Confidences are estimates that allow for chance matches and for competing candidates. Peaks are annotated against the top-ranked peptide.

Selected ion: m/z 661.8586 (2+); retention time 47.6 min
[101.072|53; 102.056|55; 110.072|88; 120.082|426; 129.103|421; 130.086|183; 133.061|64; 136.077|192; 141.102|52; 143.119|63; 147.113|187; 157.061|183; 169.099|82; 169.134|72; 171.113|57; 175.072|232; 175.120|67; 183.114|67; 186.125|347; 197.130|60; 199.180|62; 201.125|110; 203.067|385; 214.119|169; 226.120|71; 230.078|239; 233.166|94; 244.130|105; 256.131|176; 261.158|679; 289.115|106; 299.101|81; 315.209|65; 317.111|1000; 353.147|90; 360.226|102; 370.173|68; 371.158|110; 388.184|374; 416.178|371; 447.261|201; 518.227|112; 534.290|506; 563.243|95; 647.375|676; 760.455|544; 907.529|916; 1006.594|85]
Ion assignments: y1 at 147.113, y2 at 261.158, y3 at 360.226, y4 at 447.261, y5 at 534.290, y6 at 647.375, y7 at 760.455, y8 at 907.529, y9 at 1006.594, b2 at 203.067, b3 at 317.111, b4 at 416.178, b5 at 563.243, y1-H2O at 129.103, y1-NH3 at 130.086, y2-NH3 at 244.130, b3-H2O at 299.101, a2 at 175.072, a3 at 289.115, a4 at 388.184, int(LS-H2O) at 183.114, int(NV-CO) at 186.125, int(LS) at 201.125, int(NV) at 214.119, int(DN) at 230.078, immonium F at 120.082
Peptide call: SDNVFILSSVNK
Probability correct: 99%
Other contenders: nothing close
Modified residues: none | Formula: C58H95N15O20 | Share of listed intensity explained: 82% | Bonds covered: 10 of 11 | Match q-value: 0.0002 | Protein's organism: Dictyostelium discoideum | Neutral mass: 1321.703 Da | Stretches of unproven order: S1-D2

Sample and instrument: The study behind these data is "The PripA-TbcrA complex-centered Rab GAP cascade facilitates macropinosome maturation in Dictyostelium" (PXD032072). The sample comes from Dictyostelium discoideum. Enzymatic digestion was performed using trypsin. Instrument: Q Exactive, HCD.